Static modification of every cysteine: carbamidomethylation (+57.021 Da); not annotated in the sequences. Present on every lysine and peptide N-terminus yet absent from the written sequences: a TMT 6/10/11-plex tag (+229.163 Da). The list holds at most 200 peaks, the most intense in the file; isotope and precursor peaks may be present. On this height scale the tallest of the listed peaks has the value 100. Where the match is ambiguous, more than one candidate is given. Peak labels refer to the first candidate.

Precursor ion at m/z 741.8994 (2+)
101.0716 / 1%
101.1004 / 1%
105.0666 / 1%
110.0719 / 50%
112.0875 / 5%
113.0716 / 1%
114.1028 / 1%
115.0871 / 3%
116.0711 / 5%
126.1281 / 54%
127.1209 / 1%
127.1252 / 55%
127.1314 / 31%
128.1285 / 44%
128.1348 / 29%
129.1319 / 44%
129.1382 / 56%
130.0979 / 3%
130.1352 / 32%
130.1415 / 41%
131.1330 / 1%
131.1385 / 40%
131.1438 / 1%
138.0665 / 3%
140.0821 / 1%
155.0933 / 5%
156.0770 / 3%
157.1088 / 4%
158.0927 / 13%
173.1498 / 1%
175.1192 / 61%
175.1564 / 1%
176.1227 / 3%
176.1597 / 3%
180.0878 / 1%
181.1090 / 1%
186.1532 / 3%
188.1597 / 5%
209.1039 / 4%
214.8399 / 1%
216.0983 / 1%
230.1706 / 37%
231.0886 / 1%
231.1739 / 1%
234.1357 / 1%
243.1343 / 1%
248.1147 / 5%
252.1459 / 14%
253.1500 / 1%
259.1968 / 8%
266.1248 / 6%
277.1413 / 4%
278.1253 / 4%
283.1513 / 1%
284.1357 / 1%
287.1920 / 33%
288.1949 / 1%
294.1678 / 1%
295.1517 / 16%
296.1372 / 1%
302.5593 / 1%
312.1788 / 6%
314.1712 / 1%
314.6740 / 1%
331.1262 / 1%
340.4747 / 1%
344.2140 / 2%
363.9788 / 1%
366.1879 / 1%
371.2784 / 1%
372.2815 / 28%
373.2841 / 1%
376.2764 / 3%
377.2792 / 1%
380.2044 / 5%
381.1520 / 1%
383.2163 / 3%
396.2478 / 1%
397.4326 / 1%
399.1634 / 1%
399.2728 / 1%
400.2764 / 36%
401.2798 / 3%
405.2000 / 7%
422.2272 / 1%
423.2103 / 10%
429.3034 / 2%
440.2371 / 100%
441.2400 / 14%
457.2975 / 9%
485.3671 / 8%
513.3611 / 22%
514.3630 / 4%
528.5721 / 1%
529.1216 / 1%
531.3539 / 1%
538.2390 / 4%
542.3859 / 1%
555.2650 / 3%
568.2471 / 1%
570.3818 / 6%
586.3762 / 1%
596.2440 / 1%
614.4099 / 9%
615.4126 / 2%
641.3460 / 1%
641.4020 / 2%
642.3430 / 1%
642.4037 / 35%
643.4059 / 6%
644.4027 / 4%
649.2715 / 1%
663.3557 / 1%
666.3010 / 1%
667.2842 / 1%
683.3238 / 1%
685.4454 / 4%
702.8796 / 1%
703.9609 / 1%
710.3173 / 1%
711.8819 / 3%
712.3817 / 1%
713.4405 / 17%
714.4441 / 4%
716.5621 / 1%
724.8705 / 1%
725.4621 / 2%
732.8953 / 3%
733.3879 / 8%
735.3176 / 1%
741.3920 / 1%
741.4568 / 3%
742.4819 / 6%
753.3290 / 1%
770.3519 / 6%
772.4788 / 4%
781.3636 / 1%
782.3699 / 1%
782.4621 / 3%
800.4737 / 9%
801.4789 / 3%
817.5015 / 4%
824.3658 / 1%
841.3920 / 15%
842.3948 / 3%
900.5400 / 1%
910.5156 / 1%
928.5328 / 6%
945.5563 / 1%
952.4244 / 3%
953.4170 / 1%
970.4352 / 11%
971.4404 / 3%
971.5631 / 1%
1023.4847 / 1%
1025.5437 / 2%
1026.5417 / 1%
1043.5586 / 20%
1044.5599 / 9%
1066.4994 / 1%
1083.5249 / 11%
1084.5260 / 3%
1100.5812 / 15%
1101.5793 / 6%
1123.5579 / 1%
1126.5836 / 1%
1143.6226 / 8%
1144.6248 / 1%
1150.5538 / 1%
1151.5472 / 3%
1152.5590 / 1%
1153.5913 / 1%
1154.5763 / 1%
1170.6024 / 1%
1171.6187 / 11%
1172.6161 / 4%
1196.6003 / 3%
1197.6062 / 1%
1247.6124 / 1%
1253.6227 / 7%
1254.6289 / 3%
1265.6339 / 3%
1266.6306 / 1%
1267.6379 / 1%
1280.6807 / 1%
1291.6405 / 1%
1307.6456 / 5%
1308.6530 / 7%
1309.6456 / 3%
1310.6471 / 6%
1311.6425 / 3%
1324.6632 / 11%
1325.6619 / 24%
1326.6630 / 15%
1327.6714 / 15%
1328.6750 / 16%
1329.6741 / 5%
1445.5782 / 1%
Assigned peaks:
  440.24 y4
  175.12 y1
  129.14 reporter
  127.13 reporter
  126.13 reporter
  110.07 imm. H
  128.13 reporter
  129.13 reporter
  130.14 reporter
  131.14 reporter
  230.17 cleaved tag
  400.28 b2
  642.40 b4
  287.19 b1
  130.14 reporter
  127.13 reporter
  128.13 reporter
  372.28 a2
  513.36 b3
  1043.56 b8
  713.44 b5
  295.15 y2-NH3
  1100.58 b9
  841.39 y8
  441.24 y4 M+1
  158.09 y1-NH3
  1171.62 b10
  970.44 y9
  1083.52 y10
  423.21 y4-NH3
  614.41 a4
  800.47 b6
  1044.56 b8 M+1
  259.20 a1
  485.37 a3
  1143.62 a10
  733.39 parent-NH3(2+)
  928.53 b7
  1101.58 b9 M+1
  312.18 y2
  643.41 b4 M+1
  770.35 y7
  266.12 internal GAH
  112.09 imm. R-NH3
  772.48 a6
  209.10 internal AH
  1172.62 b10 M+1
  685.45 a5
  157.11 y1-H2O
  714.44 b5 M+1
  538.24 y5-NH3
  514.36 b3 M+1
  782.46 b6-H2O
  952.42 y9-H2O
  732.90 parent-H2O(2+)
  1196.60 y11
  801.48 b6 M+1
  971.44 y9 M+1
  1084.53 y10 M+1
  555.27 y5
  401.28 b2 M+1
  383.22 y3
  842.39 y8 M+1
  176.12 y1 M+1
  1025.54 b8-H2O
  615.41 a4 M+1
  366.19 y3-NH3
  900.54 a7
  753.33 y7-NH3
  131.14 reporter
  243.13 internal LE
  331.13 internal SQD
  131.13 reporter
  381.15 internal DGAH
  216.10 internal SQ
  824.37 y8-NH3
  101.07 imm. Q
  1197.61 y11 M+1
  127.12 reporter
  683.32 y6
  910.52 b7-H2O
  666.30 y6-NH3
  373.28 a2 M+1
  1144.62 a10 M+1
  314.17 internal LEA
  422.23 y4-H2O
  231.17 cleaved tag M+1
  181.11 internal AH-CO
  294.17 y2-H2O
  1066.50 y10-NH3
  1026.54 b8-H2O M+1
  288.19 b1 M+1
  1291.64 b11-NH3
Candidates, best first:
  GLLEASQDGAHR, 99%
Modifications: only the fixed ones
Chemical formula: C59[13C]4H104N19[15N]O21
Calculated monoisotopic mass: 1481.7789 Da
Precursor error: +3.6 ppm
Cleavages seen: 11 of 11
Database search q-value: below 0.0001
Organism: Mus musculus
Neutral mass: 1481.784 Da

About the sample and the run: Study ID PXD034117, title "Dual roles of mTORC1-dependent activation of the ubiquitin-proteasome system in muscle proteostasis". Organism: Mus musculus. Recorded for this sample: material: skeletal muscle. The proteins were cleaved with trypsin. Instrument: Q Exactive HF.